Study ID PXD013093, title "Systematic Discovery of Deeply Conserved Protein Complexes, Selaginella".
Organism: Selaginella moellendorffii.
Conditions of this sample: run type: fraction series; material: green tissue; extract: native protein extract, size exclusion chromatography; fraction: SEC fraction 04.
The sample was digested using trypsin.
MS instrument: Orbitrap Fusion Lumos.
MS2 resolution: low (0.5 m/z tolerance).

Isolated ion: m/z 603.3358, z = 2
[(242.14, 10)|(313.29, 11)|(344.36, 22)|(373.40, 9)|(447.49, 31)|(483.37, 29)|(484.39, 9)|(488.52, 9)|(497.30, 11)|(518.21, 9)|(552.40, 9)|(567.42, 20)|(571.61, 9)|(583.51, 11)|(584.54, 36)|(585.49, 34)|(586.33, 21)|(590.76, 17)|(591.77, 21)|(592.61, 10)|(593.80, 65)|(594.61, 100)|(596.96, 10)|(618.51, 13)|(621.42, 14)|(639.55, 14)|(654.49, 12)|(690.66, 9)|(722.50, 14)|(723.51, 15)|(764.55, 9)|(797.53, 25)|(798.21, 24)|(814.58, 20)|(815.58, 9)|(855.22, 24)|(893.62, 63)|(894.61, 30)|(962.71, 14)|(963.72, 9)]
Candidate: GLAAPAASPPTPR, probability 99%
Modified residues: none
Monoisotopic mass: 1204.6564 Da
Precursor error: +0.5 ppm
Backbone bonds with an ion: 5 of 12
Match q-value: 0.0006
Source protein: UDP-N-acetylglucosamine--dolichyl-phosphate N-acetylglucosaminephosphotransferase (SELMODRAFT_77123, D8QS13)
Protein positions: 18-30
Observed mass: 1204.657 Da
Residues whose order the peaks leave open: G1-A3, P5-A7, T11-R13
Annotated peaks: 373.40 -> y3, 567.42 -> y5, 654.49 -> y6, 893.62 -> y9, 447.49 -> y9++, 242.14 -> b3, 313.29 -> b4, 552.40 -> b7, 639.55 -> b8, 621.42 -> b8-H2O, 594.61 -> prec-H2O++, 894.61 -> y9 isotope